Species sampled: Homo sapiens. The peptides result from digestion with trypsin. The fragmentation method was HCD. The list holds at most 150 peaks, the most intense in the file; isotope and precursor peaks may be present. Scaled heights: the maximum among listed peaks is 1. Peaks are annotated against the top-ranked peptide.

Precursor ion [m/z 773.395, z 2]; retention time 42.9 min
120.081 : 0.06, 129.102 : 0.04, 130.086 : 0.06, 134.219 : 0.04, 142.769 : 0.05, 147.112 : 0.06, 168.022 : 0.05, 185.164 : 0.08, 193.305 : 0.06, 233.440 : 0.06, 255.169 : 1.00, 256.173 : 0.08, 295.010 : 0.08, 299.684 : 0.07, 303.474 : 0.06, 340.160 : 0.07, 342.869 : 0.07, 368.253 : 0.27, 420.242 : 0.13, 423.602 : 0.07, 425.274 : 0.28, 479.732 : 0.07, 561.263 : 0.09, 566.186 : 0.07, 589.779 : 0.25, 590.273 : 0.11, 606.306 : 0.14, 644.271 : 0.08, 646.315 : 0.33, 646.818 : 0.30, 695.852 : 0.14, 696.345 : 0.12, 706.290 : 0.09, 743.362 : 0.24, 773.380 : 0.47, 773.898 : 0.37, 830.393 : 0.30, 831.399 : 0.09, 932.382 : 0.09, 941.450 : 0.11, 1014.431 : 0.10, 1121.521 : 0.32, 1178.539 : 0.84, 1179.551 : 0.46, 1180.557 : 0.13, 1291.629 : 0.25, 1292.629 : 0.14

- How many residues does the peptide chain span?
  Number of residues: 14.

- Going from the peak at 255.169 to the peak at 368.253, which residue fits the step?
  The peaks are 113.084 apart, matching leucine or isoleucine (L/I) with residue mass 113.084.

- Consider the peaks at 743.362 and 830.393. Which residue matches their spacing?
  The match is serine (S): gap 87.031, residue mass 87.032.

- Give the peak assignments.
  y1-H2O at 129.102, y1-NH3 at 130.086, y1 at 147.112, b2 at 255.169, b2 isotope at 256.173, b3 at 368.253, y4 at 420.242, b4 at 425.274, y9++ at 479.732, y10++ at 561.263, y11++ at 589.779, y6 at 606.306, y12++ at 646.315, y12++ isotope at 646.818, y13++ at 695.852, y7 at 743.362, y8 at 830.393, y8 isotope at 831.399, y10 at 1121.521, y11 at 1178.539, y11 isotope at 1179.551, y11 2nd isotope at 1180.557, y12 at 1291.629, y12 isotope at 1292.629

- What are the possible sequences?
  (ac)-IVIGYQSHADTATK (0.99)

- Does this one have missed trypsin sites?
  No.

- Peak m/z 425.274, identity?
  m/z 425.274 is b4: the first 4 residues (IVIG), charge 1+.

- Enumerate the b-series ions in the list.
  b2, b3 and b4.

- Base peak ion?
  The ion observed at m/z 255.169 is b2. It represents the first 2 residues (IV), charge 1+.